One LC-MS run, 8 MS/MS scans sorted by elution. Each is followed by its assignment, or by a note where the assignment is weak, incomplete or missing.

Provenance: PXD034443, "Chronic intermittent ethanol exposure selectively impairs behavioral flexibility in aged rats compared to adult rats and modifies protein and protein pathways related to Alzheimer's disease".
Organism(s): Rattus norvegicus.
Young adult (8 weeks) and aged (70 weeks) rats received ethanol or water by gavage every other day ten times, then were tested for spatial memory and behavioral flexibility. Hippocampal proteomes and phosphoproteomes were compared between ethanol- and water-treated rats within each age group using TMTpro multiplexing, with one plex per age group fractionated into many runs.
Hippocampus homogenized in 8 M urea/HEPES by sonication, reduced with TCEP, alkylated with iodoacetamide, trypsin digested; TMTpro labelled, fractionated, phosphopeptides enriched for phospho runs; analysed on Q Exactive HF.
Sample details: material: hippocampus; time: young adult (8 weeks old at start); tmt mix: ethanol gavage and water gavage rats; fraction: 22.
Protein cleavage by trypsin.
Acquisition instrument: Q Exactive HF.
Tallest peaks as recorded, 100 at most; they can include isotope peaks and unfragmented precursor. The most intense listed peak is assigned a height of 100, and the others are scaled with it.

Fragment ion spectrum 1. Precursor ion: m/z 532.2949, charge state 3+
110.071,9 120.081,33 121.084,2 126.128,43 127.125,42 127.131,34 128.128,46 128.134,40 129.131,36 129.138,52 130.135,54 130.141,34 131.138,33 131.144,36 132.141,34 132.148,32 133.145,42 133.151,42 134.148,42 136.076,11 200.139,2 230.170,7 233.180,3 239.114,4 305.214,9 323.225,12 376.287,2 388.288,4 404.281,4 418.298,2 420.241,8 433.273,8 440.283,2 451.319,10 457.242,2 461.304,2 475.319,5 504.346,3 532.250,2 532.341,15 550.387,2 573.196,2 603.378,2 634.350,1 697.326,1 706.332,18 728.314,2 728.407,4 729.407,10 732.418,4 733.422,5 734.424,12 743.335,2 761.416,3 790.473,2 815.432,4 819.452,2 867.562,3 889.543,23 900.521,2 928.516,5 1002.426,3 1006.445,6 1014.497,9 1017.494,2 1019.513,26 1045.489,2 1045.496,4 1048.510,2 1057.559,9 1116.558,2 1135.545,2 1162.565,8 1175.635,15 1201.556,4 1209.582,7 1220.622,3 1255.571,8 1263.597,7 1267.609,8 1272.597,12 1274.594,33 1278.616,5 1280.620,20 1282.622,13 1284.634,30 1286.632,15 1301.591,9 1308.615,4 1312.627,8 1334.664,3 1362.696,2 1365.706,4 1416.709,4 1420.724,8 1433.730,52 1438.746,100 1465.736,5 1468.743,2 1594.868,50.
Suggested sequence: no reliable match

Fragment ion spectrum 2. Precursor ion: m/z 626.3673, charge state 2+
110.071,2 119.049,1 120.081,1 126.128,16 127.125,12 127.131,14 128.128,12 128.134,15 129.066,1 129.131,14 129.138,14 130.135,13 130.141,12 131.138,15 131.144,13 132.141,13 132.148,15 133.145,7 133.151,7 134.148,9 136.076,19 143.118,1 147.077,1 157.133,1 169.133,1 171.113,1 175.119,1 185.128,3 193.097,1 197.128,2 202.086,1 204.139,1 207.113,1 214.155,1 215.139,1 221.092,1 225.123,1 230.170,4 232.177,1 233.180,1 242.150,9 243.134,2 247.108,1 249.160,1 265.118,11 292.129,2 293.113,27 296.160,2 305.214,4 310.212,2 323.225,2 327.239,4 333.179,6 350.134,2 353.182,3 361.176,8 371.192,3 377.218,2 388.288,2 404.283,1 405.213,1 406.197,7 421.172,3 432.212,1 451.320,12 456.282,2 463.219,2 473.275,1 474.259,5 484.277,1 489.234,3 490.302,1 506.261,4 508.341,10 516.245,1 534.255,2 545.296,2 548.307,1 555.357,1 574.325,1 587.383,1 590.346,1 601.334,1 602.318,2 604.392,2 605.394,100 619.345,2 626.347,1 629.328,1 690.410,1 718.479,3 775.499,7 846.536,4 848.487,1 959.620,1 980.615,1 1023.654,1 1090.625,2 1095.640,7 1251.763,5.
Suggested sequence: YELAGLPGK(+304.21) [secure]
Peak labels: 126.128: reporter ion, 127.125: reporter ion, 127.131: reporter ion, 128.128: reporter ion, 128.134: reporter ion, 129.066: int AG, 129.131: reporter ion, 129.138: reporter ion, 130.135: reporter ion, 130.141: reporter ion, 131.138: reporter ion, 131.144: reporter ion, 132.141: reporter ion, 132.148: reporter ion, 133.145: reporter ion, 133.151: reporter ion, 134.148: reporter ion, 136.076: immonium Y, 143.118: int GL-CO, 157.133: int LA-CO, 171.113: int GL, 185.128: int LA, 215.139: int EL-CO, 225.123: int EL-H2O, 242.150: int LAG, 243.134: int EL, 265.118: a2, 293.113: b2, 305.214: cleaved tag, 371.192: int ELAG, 406.197: b3, 451.320: y1, 506.261: a5, 508.341: y2, 516.245: b5-H2O, 534.255: b5, 587.383: y3-H2O, 605.394: y3, 629.328: b6-H2O, 718.479: y4, 775.499: y5, 846.536: y6, 959.620: y7

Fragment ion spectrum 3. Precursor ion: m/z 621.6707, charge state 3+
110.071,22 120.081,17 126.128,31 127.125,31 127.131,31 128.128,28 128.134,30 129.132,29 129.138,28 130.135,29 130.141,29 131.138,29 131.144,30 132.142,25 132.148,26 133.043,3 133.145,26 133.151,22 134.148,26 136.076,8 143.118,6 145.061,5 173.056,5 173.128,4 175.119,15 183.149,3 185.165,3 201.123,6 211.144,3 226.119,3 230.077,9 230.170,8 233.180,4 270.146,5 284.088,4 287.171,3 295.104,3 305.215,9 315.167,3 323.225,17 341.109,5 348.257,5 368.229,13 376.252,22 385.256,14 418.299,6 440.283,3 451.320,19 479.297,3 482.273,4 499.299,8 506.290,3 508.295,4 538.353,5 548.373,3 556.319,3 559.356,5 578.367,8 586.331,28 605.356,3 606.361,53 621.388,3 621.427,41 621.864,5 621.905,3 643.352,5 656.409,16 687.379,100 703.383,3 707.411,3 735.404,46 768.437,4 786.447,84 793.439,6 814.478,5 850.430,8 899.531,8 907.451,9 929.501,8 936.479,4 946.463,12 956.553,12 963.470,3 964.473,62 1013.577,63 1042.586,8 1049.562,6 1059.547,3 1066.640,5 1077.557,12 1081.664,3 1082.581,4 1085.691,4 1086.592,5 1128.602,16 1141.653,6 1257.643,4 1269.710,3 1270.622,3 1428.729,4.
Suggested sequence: (+304.21)-AMVEN(+0.98)GGLVTSNPLR [secure]
Peak labels: 126.128: reporter ion, 127.125: reporter ion, 127.131: reporter ion, 128.128: reporter ion, 128.134: reporter ion, 129.132: reporter ion, 129.138: reporter ion, 130.135: reporter ion, 130.141: reporter ion, 131.138: reporter ion, 131.144: reporter ion, 132.142: reporter ion, 132.148: reporter ion, 133.145: reporter ion, 133.151: reporter ion, 134.148: reporter ion, 145.061: int N(+0.98)G-CO, 173.056: int N(+0.98)G, 173.128: int VT-CO, 175.119: y1, 183.149: int PL-CO, 201.123: int VT, 211.144: int PL, 230.077: int N(+0.98)GG, 305.215: cleaved tag, 348.257: a1, 368.229: y3-NH3, 376.252: b1, 385.256: y3, 479.297: a2, 482.273: y4-NH3, 499.299: y4, 578.367: a3, 586.331: y5, 606.361: b3, 687.379: y6, 707.411: a4, 735.404: b4, 768.437: y7-H2O, 786.447: y7, 850.430: b5, 899.531: y8, 907.451: b6, 936.479: a7, 946.463: b7-H2O, 956.553: y9, 964.473: b7, 1013.577: y10, 1049.562: a8, 1059.547: b8-H2O, 1077.557: b8, 1128.602: y11, 1257.643: y12

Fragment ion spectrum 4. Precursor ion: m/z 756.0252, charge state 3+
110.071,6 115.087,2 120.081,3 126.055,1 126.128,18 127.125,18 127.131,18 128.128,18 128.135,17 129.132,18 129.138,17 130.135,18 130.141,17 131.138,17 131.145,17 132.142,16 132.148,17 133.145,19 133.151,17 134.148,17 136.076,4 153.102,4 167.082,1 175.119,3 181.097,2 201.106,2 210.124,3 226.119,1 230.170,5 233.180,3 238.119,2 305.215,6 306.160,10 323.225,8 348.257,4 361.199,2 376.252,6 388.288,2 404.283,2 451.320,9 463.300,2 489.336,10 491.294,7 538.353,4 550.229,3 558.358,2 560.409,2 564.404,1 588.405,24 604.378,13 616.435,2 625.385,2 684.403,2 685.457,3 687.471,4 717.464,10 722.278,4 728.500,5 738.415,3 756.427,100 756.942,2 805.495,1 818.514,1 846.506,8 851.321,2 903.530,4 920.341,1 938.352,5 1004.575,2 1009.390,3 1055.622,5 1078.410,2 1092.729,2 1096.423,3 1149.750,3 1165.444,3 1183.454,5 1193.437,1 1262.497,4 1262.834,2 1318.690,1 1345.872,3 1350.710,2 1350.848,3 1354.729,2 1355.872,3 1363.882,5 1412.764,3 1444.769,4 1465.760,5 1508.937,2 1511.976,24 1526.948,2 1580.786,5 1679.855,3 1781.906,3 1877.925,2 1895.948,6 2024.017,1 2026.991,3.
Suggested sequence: (+304.21)-WLLEGTPS(-18.01)SASEGDEDMR [favoured] or (+304.21)-WLLEGTPSS(-18.01)ASEGDEDMR [outside chance]
The fragments leave the site open.
Peak labels, assuming the first: 126.128: reporter ion, 127.125: reporter ion, 127.131: reporter ion, 128.128: reporter ion, 128.135: reporter ion, 129.132: reporter ion, 129.138: reporter ion, 130.135: reporter ion, 130.141: reporter ion, 131.138: reporter ion, 131.145: reporter ion, 132.142: reporter ion, 132.148: reporter ion, 133.145: reporter ion, 133.151: reporter ion, 134.148: reporter ion, 175.119: y1, 305.215: cleaved tag, 306.160: y2, 463.300: a1, 491.294: b1, 550.229: y4, 604.378: b2, 717.464: b3, 722.278: y6, 818.514: a4, 846.506: b4, 851.321: y7, 903.530: b5, 920.341: y8-H2O, 938.352: y8, 1004.575: b6, 1009.390: y9, 1078.410: y10-H2O, 1096.423: y10, 1165.444: y11, 1262.497: y12

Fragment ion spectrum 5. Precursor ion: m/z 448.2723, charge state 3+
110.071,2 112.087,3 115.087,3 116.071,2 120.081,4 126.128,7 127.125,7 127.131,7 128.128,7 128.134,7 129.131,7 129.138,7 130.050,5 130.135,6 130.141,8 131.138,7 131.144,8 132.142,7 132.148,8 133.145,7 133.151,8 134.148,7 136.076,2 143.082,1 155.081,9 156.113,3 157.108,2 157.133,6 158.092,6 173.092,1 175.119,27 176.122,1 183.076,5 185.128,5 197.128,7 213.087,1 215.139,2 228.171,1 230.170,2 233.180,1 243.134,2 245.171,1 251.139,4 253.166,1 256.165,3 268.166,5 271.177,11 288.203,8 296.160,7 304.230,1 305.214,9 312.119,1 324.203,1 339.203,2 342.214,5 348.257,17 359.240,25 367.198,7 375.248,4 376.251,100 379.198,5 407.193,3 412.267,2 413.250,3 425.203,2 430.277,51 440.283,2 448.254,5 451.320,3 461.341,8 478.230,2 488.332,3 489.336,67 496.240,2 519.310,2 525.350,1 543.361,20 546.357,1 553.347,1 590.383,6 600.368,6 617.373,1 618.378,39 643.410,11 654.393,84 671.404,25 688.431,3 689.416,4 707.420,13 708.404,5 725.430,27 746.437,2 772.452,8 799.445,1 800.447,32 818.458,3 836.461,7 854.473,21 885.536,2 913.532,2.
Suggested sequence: (+304.21)-ALEAE(-18.01)LAALR [probable]
Peak labels: 112.087: immonium R-NH3, 115.087: int AA-CO, 126.128: reporter ion, 127.125: reporter ion, 127.131: reporter ion, 128.128: reporter ion, 128.134: reporter ion, 129.131: reporter ion, 129.138: reporter ion, 130.135: reporter ion, 130.141: reporter ion, 131.138: reporter ion, 131.144: reporter ion, 132.142: reporter ion, 132.148: reporter ion, 133.145: reporter ion, 133.151: reporter ion, 134.148: reporter ion, 143.082: int AA, 155.081: int AE(-18.01)-CO, 157.108: y1-H2O, 157.133: int LA-CO, 158.092: y1-NH3, 175.119: y1, 176.122: y1 M+1, 183.076: int AE(-18.01), 185.128: int LA, 215.139: int LE-CO, 243.134: int LE, 256.165: int LAA, 271.177: y2-NH3, 288.203: y2, 296.160: int AE(-18.01)L, 305.214: cleaved tag, 312.119: int EAE(-18.01), 342.214: y3-NH3, 348.257: a1, 359.240: y3, 367.198: int AE(-18.01)LA, 376.251: b1, 412.267: y4-H2O, 413.250: y4-NH3, 425.203: int LEAE(-18.01), 430.277: y4, 461.341: a2, 489.336: b2, 543.361: y5, 590.383: a3, 600.368: b3-H2O, 618.378: b3, 654.393: y6, 671.404: b4-H2O, 689.416: b4, 707.420: y7-H2O, 708.404: y7-NH3, 725.430: y7, 772.452: a5, 800.447: b5, 836.461: y8-H2O, 854.473: y8, 885.536: a6, 913.532: b6

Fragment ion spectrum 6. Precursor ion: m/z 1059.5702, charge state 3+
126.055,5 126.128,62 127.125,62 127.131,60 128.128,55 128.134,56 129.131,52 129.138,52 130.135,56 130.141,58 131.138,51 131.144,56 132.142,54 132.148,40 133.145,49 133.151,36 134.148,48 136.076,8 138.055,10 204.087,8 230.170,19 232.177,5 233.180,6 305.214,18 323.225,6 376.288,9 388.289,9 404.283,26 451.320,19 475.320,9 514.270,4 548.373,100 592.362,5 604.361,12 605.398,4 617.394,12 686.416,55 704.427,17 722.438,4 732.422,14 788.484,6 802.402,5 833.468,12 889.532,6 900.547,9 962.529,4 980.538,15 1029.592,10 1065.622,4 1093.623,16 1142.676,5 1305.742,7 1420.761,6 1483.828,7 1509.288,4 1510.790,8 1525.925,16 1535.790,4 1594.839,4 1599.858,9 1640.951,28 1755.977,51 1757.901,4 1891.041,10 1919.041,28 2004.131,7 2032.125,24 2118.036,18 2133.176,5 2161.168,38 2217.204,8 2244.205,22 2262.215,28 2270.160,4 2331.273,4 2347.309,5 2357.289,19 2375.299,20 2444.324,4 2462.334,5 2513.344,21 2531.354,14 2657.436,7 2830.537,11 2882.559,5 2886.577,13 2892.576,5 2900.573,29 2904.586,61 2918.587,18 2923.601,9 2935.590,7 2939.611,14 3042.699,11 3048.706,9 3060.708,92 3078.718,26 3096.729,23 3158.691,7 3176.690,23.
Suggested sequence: (+304.21)-VAEQTFIK(+304.21)DDYLETLS(+79.97)SPK(+304.21) [uncertain] or (+304.21)-VAEQTFIK(+304.21)DDYLETLSS(+79.97)PK(+304.21) [uncertain]
The fragments leave the site open.
Peak labels, assuming the first: 126.128: reporter ion, 127.125: reporter ion, 127.131: reporter ion, 128.128: reporter ion, 128.134: reporter ion, 129.131: reporter ion, 129.138: reporter ion, 130.135: reporter ion, 130.141: reporter ion, 131.138: reporter ion, 131.144: reporter ion, 132.142: reporter ion, 132.148: reporter ion, 133.145: reporter ion, 133.151: reporter ion, 134.148: reporter ion, 136.076: immonium Y, 305.214: cleaved tag, 376.288: a1, 404.283: b1, 451.320: y1, 475.320: b2, 548.373: y2, 604.361: b3, 617.394: y3-H2O, 704.427: y4-H3PO4, 732.422: b4, 802.402: y4, 833.468: b5, 962.529: b6-H2O, 980.538: b6, 1065.622: a7, 1093.623: b7, 1525.925: b8, 1640.951: b9, 1755.977: b10, 1891.041: a11, 1919.041: b11, 2004.131: a12, 2032.125: b12, 2133.176: a13, 2161.168: b13, 2244.205: b14-H2O, 2262.215: b14, 2347.309: y15-H3PO4, 2357.289: b15-H2O, 2375.299: b15, 2444.324: b16-H3PO4, 2531.354: b17-H3PO4, 3176.690: p

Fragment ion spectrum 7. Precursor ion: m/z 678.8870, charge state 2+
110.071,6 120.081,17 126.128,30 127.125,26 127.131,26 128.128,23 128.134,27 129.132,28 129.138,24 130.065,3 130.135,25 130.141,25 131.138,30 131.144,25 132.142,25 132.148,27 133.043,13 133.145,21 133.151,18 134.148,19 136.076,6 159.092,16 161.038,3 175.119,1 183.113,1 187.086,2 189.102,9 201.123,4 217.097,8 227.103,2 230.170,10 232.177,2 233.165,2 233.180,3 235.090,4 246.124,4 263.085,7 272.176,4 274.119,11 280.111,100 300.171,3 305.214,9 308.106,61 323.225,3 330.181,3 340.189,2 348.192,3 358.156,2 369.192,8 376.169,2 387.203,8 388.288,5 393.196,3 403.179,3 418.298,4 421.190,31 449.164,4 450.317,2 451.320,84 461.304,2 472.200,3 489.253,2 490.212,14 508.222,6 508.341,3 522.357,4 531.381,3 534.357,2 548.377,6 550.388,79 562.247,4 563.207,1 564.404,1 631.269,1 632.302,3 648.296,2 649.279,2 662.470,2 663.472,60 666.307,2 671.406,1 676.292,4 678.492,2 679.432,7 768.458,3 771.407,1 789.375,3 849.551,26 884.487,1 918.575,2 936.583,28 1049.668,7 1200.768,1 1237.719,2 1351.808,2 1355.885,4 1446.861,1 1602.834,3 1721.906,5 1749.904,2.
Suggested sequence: C(+57.02)FLSWLVK(+304.21) [secure]
Peak labels: 120.081: immonium F, 126.128: reporter ion, 127.125: reporter ion, 127.131: reporter ion, 128.128: reporter ion, 128.134: reporter ion, 129.132: reporter ion, 129.138: reporter ion, 130.135: reporter ion, 130.141: reporter ion, 131.138: reporter ion, 131.144: reporter ion, 132.142: reporter ion, 132.148: reporter ion, 133.043: immonium C(cam), 133.145: reporter ion, 133.151: reporter ion, 134.148: reporter ion, 159.092: immonium W, 183.113: int LS-H2O, 201.123: int LS, 246.124: int SW-CO, 272.176: int WL-CO, 274.119: int SW, 280.111: a2, 300.171: int WL, 305.214: cleaved tag, 308.106: b2, 330.181: int FLS-H2O, 348.192: int FLS, 369.192: int LSW-H2O, 387.203: int LSW, 393.196: a3, 403.179: b3-H2O, 421.190: b3, 451.320: y1, 490.212: b4-H2O, 508.222: b4, 550.388: y2, 663.472: y3, 676.292: b5-H2O, 789.375: b6-H2O, 849.551: y4, 918.575: y5-H2O, 936.583: y5, 1049.668: y6

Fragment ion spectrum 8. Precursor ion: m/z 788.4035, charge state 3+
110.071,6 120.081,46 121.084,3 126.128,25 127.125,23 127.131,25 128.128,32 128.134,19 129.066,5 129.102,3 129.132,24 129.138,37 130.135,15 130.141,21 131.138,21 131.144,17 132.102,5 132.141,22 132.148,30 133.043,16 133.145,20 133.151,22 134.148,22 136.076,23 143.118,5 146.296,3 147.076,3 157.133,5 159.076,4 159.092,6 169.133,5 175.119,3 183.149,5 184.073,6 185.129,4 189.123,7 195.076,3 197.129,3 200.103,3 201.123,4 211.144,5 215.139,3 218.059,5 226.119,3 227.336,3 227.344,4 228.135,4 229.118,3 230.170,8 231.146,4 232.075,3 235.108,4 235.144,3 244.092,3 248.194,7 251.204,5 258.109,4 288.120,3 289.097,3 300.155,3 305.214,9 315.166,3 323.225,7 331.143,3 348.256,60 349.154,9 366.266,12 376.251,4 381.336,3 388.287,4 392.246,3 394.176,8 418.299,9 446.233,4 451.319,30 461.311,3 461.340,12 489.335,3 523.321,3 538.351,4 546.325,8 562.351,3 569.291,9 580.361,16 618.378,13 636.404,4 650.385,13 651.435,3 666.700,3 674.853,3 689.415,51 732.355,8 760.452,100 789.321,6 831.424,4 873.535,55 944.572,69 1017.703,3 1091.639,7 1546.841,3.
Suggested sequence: (+304.21)-ALEAALAFYTMLSEAGAC(+57.02)GL [secure]
Peak labels: 120.081: immonium F, 121.084: immonium F M+1, 126.128: reporter ion, 127.125: reporter ion, 127.131: reporter ion, 128.128: reporter ion, 128.134: reporter ion, 129.066: int AG, 129.132: reporter ion, 129.138: reporter ion, 130.135: reporter ion, 130.141: reporter ion, 131.138: reporter ion, 131.144: reporter ion, 132.141: reporter ion, 132.148: reporter ion, 133.043: immonium C(cam), 133.145: reporter ion, 133.151: reporter ion, 134.148: reporter ion, 136.076: immonium Y, 157.133: int AL-CO, 185.129: int AL, 189.123: y2, 200.103: int AGA, 201.123: int LS, 218.059: int C(+57.02)G, 232.075: int AC(+57.02), 258.109: int EAG, 288.120: int SEA, 289.097: int GAC(+57.02), 305.214: cleaved tag, 331.143: y3-H2O, 348.256: a1, 349.154: y3, 376.251: b1, 461.340: a2, 489.335: b2, 618.378: b3, 689.415: b4, 760.452: b5, 873.535: b6, 944.572: b7, 1091.639: b8